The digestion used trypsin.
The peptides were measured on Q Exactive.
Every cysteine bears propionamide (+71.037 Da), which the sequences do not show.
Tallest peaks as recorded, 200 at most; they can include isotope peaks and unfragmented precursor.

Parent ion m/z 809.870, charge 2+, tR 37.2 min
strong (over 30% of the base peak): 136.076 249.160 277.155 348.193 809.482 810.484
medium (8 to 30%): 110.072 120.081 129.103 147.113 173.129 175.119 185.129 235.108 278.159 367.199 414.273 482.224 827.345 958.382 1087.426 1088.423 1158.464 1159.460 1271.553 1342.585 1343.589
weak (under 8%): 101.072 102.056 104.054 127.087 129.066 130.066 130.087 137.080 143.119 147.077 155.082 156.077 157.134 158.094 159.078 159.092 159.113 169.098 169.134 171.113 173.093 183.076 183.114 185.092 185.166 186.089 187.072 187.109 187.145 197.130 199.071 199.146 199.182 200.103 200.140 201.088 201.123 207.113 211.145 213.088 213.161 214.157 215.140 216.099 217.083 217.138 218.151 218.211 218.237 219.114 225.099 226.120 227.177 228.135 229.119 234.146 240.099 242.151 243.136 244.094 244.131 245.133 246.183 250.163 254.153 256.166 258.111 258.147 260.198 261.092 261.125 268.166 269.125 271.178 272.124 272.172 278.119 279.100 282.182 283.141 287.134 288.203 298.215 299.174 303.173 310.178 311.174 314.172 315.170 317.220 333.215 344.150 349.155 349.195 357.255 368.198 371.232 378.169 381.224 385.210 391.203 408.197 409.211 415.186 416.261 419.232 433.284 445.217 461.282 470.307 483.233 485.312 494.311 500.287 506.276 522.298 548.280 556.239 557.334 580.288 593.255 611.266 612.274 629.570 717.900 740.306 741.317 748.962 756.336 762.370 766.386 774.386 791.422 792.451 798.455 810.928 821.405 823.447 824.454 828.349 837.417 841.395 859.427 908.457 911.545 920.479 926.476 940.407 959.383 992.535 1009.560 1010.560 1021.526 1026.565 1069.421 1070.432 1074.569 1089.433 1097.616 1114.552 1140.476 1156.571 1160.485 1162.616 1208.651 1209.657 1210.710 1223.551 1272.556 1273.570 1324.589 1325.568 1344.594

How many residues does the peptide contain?
The peptide has 14 residues.

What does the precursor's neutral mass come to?
That works out to 1617.725 Da: (m/z − 1.00728) × 2.

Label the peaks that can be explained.
147.11 (y1); 310.18 (y2); 367.20 (y3); 482.22 (y4); 611.27 (y5); 740.31 (y6); 827.35 (y7); 958.38 (y8); 1087.43 (y9); 1158.46 (y10); 1271.55 (y11); 1342.59 (y12); 277.16 (b2); 348.19 (b3); 129.10 (y1-H2O); 130.09 (y1-NH3); 593.26 (y5-H2O); 1069.42 (y9-H2O); 1325.57 (y12-NH3); 774.39 (b7-H2O); 249.16 (a2); 157.13 (int(AL-CO)); 173.09 (int(AE-CO)); 183.08 (int(AE-H2O)); 185.13 (int(AL)); 199.07 (int(SE-H2O)); 201.09 (int(AE)); 207.11 (int(YA-CO)); 217.08 (int(SE)); 235.11 (int(YA)); 256.17 (int(ALA)); 261.09 (int(EM)); 314.17 (int(LAE)); 385.21 (int(ALAE)); 419.23 (int(YALA)); 102.06 (E immonium); 104.05 (M immonium); 136.08 (Y immonium); 137.08 (Y immonium+i); 250.16 (a2+i); 278.16 (b2+i); 349.20 (b3+i); 368.20 (y3+i); 612.27 (y5+i); 828.35 (y7+i); 959.38 (y8+i); 1070.43 (y9-H2O+i); 1088.42 (y9+i); 1089.43 (y9+2i); 1159.46 (y10+i); 1272.56 (y11+i); 1273.57 (y11+2i); 1343.59 (y12+i); 1344.59 (y12+2i)

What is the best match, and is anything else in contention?
IYALAEMSEEDGYK
P(correct): 99%

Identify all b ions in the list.
b2 and b3.